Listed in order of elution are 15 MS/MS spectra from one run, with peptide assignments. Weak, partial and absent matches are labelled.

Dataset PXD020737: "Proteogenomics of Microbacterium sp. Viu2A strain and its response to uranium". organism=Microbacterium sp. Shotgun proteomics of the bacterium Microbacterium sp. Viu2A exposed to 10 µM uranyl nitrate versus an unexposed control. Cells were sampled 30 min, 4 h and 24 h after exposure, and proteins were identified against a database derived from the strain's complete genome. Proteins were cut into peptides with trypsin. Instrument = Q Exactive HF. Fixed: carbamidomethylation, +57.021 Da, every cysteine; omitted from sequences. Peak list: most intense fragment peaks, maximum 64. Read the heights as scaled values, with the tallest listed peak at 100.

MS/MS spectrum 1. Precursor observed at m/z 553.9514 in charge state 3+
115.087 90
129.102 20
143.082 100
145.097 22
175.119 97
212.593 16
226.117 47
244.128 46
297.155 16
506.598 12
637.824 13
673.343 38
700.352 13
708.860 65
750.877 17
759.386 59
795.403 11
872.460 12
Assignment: AATAAESEREALRER (0.90)
Modifications: none | Chemical formula: C66H114N24O26 | Mass error: -0.7 ppm
What each peak is: 115.087 (a2), 143.082 (b2), 175.119 (y1), 226.117 (b3-H2O), 244.128 (b3), 297.155 (b4-H2O), 637.824 (y10 2+), 673.343 (y11 2+), 700.352 (y12-NH3 2+), 708.860 (y12 2+), 750.877 (y13-NH3 2+), 759.386 (y13 2+)

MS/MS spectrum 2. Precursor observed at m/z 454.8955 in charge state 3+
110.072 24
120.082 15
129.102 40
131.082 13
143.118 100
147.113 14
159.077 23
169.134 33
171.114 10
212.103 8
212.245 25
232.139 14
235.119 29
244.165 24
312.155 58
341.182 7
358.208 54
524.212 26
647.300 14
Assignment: GIPVDPHSSDPNK (0.90)
Modifications: none | Chemical formula: C58H91N17O21 | Mass error: +5.2 ppm
What each peak is: 110.072 (immonium H), 129.102 (y1-H2O), 131.082 (y2 2+), 143.118 (a2), 147.113 (y1), 171.114 (b2), 212.103 (int. PN), 235.119 (int. PH), 312.155 (int. PVD), 341.182 (y3-NH3), 358.208 (y3), 524.212 (int. PHSSD), 647.300 (y6)

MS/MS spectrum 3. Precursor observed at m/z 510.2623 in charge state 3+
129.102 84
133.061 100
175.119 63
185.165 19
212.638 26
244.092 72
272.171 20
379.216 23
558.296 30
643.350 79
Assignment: DQGIATADSERPLR (0.90)
Modifications: none | Chemical formula: C62H105N21O24 | Mass error: +0.6 ppm
What each peak is: 175.119 (y1), 244.092 (b2), 379.216 (y6 2+), 558.296 (y10 2+), 643.350 (y12 2+)

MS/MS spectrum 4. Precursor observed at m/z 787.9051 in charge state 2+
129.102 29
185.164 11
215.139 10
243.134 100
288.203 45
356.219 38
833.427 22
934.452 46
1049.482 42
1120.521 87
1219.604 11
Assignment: LELVADTGSTNADLR (0.99)
Modifications: none | Chemical formula: C65H111N19O26 | Mass error: +0.6 ppm
What each peak is: 215.139 (a2), 243.134 (b2), 288.203 (y2), 356.219 (b3), 833.427 (y8), 934.452 (y9), 1049.482 (y10), 1120.521 (y11), 1219.604 (y12)

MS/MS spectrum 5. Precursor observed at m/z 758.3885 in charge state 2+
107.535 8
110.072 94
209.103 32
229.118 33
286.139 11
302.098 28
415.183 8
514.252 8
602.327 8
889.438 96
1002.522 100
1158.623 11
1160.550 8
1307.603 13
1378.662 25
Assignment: LDEGVLGTEVAEQR (0.90)
Modifications: none | Chemical formula: C63H106N18O25 | Mass error: +3.2 ppm
What each peak is: 229.118 (b2), 286.139 (int. EGV), 302.098 (int. DEG), 415.183 (b4), 514.252 (b5), 602.327 (y5), 889.438 (y8), 1002.522 (y9), 1158.623 (y11)

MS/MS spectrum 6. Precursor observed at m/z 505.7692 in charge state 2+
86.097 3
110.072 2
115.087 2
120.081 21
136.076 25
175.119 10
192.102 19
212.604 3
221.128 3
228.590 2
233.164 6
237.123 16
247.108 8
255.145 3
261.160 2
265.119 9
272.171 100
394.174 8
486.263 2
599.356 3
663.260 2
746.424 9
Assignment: YTFLVDPR (0.99)
Modifications: none | Chemical formula: C48H71N11O13 | Mass error: +0.6 ppm
What each peak is: 86.097 (immonium L/I), 120.081 (immonium F), 136.076 (immonium Y), 175.119 (y1), 233.164 (int. FL-CO), 237.123 (a2), 247.108 (b2-H2O), 255.145 (y2-NH3), 261.160 (int. FL), 265.119 (b2), 272.171 (y2), 394.174 (b3-H2O), 486.263 (y4), 599.356 (y5), 746.424 (y6)

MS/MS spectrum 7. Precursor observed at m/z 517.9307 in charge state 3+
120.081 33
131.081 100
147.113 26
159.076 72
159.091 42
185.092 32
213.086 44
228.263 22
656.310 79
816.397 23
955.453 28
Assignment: GTPDLLDAISEHQR (0.60); alternatively something else (0.40)
What each peak is: 131.081 (a2), 159.076 (b2), 185.092 (int. PD-CO), 213.086 (int. PD), 656.310 (y5), 955.453 (y8)

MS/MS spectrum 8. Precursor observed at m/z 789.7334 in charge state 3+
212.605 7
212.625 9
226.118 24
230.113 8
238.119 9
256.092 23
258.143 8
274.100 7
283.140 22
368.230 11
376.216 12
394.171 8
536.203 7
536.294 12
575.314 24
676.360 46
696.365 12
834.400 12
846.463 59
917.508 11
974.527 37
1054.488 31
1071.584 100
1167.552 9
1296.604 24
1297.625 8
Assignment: GSEFDGKIYGIEPGAGLTAQTQK (0.99)
Modifications: none | Chemical formula: C104H163N27O36 | Mass error: +1.3 ppm
What each peak is: 226.118 (int. PGA), 230.113 (int. QT), 256.092 (b3-H2O), 258.143 (y2-NH3), 274.100 (b3), 283.140 (int. PGAG), 376.216 (y3), 536.203 (b5), 536.294 (y11 2+), 575.314 (y5), 676.360 (y6), 834.400 (b8), 846.463 (y8), 917.508 (y9), 974.527 (y10), 1054.488 (b10), 1071.584 (y11), 1167.552 (b11), 1296.604 (b12)

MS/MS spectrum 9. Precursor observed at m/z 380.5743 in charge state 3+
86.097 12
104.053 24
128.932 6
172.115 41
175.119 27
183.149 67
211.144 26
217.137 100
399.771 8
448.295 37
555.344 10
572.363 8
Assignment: MIPLIGALRR (0.90)
Modifications: none | Chemical formula: C51H94N16O11S | Mass error: +0.2 ppm
What each peak is: 86.097 (immonium L/I), 104.053 (immonium M), 175.119 (y1), 183.149 (int. IP-CO), 211.144 (int. IP), 217.137 (a2), 399.771 (y7 2+), 448.295 (y8 2+), 555.344 (y5-NH3), 572.363 (y5)

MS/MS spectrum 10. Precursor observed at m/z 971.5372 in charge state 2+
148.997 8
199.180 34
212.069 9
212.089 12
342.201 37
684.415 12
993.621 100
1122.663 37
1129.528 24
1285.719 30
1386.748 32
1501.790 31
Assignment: LIDVDTYEPLVVRPNAK (0.90)
Modifications: none | Chemical formula: C88H144N22O27 | Mass error: +1.4 ppm
What each peak is: 199.180 (a2), 342.201 (b3), 684.415 (y6), 993.621 (y9), 1122.663 (y10), 1285.719 (y11), 1386.748 (y12), 1501.790 (y13)

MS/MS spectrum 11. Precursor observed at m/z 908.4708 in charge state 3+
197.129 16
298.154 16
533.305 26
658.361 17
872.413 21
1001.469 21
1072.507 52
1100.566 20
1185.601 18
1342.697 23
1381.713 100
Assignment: KWLETAGVNTLEPVIAESHDGTISR (0.90)
Modifications: none | Chemical formula: C119H191N33O40 | Mass error: -0.7 ppm
What each peak is: 197.129 (int. PV), 298.154 (b2-NH3), 533.305 (y5), 658.361 (b5), 872.413 (y8), 1001.469 (y9), 1072.507 (y10), 1100.566 (b10), 1185.601 (y11), 1342.697 (b12), 1381.713 (y13)

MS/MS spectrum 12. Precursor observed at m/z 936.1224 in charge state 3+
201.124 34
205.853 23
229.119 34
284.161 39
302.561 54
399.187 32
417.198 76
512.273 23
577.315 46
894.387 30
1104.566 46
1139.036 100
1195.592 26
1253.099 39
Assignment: TSIDLNSDLGENVADRIVSDDASMLR (0.60); alternatively something else (0.40)
What each peak is: 201.124 (int. SI), 229.119 (int. ID), 284.161 (b3-H2O), 399.187 (b4-H2O), 417.198 (b4), 512.273 (b5-H2O), 577.315 (y5), 894.387 (y8), 1139.036 (y21 2+), 1195.592 (y22 2+), 1253.099 (y23 2+)

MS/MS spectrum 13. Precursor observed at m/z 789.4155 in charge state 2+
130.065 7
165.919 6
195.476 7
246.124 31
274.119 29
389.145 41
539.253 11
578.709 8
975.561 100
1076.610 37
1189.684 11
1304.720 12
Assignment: SWDITPLLIGSYGR (0.90)
Modifications: none | Chemical formula: C73H112N18O21 | Mass error: -5.4 ppm
What each peak is: 246.124 (a2), 274.119 (b2), 389.145 (b3), 539.253 (y5), 975.561 (y9), 1076.610 (y10), 1189.684 (y11), 1304.720 (y12)

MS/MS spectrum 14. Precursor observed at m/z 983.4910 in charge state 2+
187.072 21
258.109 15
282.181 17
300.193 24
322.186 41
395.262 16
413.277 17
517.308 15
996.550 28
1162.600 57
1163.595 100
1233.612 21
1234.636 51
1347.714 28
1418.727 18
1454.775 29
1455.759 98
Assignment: GEAYQALAPTLWDIDFR (0.90)
Modifications: none | Chemical formula: C91H132N22O27 | Mass error: +2.1 ppm
What each peak is: 187.072 (b2), 258.109 (b3), 282.181 (int. LAP), 322.186 (y2), 1162.600 (y9), 1233.612 (y10)
Apparently also in the isolation window: LVSLVPFDVPPGLDTGAIR [z=2] - 300.193 (b3), 413.277 (b4), 517.308 (y5), 996.550 (y10), 1454.775 (y14)

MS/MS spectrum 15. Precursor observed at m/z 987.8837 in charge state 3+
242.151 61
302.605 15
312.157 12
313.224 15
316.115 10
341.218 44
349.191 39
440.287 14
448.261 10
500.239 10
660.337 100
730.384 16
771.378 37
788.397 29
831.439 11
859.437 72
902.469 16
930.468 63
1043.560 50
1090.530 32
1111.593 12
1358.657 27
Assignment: GLAVVSDDGALIAAIDDALAAQPDVLAKIR (0.60); alternatively something else (0.40)
What each peak is: 242.151 (b3), 313.224 (a4), 341.218 (b4), 440.287 (b5), 1111.593 (b12)